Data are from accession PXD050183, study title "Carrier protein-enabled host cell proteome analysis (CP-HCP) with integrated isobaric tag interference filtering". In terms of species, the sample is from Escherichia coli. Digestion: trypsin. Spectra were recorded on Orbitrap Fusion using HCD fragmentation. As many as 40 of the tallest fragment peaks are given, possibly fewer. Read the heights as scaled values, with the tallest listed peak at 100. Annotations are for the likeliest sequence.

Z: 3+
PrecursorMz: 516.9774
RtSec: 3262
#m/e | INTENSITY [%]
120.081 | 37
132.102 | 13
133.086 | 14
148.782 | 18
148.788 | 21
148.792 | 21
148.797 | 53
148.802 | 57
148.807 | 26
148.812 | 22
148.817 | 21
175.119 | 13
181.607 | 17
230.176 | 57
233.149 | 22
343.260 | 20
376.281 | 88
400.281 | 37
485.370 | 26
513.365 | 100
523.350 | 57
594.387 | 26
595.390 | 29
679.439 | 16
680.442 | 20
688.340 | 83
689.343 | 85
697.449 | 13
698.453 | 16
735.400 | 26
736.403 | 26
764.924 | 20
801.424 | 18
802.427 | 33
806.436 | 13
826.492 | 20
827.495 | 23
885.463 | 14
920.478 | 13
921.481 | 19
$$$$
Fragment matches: 376.281 [y1+], 523.350 [y2+], 594.387 [y3+], 343.260 [b1+], 400.281 [b2+], 513.365 [b3+], 697.449 [b5+], 826.492 [b6+], 921.481 [y6-H2O+], 679.439 [b5-H2O+], 485.370 [a3+], 120.081 [immonium F]
Assignment: [TMT6plex]-LGLPSEEAFK[TMT6plex]
ID confidence: 99%
Close rivals: -
Modifications: a TMT 6/10/11-plex tag on the N-terminus and a TMT 6/10/11-plex tag on K10
Elemental formula: C66[13C]8H119N13[15N]2O20
Monoisotopic mass: 1547.8965 Da
Cleavages seen: 8 of 9
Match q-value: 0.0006
Source protein: Thioredoxin reductase (trxB, P0A9P5)
Protein positions: 120-129
Protein's organism: Escherichia coli